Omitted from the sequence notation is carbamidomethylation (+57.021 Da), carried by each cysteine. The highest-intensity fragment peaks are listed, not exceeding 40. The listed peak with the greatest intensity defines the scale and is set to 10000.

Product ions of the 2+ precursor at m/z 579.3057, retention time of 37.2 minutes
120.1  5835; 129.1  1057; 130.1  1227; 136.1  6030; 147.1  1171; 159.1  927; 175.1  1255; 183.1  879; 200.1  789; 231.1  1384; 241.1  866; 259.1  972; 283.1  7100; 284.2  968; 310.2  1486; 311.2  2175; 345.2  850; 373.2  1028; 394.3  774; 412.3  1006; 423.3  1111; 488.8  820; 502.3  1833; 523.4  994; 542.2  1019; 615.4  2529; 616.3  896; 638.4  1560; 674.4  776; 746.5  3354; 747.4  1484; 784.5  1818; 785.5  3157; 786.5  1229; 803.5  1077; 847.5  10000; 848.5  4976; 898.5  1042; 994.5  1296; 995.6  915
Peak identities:
175.1 y1+ +R
373.2 y3+ +VV
502.3 y4+ +E
615.4 y5+ +L
746.5 y6+ +M
847.5 y7+ +T
994.5 y8+ +F
311.2 b2+ +YF
412.3 b3+ +T
785.5 b6+ +MLE
488.8 y8-H2O++
394.3 b3-H2O+
638.4 b5-H2O+
283.1 a2+
120.1 imm F
616.3 y5+ isotope
747.4 y6+ isotope
786.5 b6+ isotope
848.5 y7+ isotope
995.6 y8+ isotope
Likeliest peptide: YFTMLEVVR
ID confidence: 99%
Formula: C54H84N12O14S
Bonds covered: 7 of 8
From protein: Radical SAM domain protein (Nmar_0115, A9A154)
Species: Nitrosopumilus maritimus
Neutral mass: 1156.597 Da
Residues whose order the peaks leave open: none

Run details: In terms of species, the sample is from Nitrosopumilus maritimus SCM1. The sample: strain: SCM1; material: whole cells; medium: trace metal clean medium with 1 mM ammonia. Digestion: trypsin. Measurements were performed with Orbitrap Fusion as the instrument. Fragments were measured at unit resolution, so match them within 0.5 m/z.